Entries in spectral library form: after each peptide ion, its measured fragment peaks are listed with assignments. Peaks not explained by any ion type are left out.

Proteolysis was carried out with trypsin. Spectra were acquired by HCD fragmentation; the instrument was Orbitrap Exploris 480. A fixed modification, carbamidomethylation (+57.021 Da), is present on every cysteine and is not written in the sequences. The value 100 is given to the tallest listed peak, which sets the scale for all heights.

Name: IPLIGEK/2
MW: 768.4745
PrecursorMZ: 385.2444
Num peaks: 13
129.102 61 y1-H2O
130.086 28 y1-NH3
147.113 49 y1
183.149 62 a2
187.072 9 internal GE
211.144 50 b2
324.230 8 b3
328.702 100 y6++
333.178 39 y3
446.261 61 y4
510.292 10 internal PLIGE
559.345 56 y5
656.398 88 y6
P(correct): 95%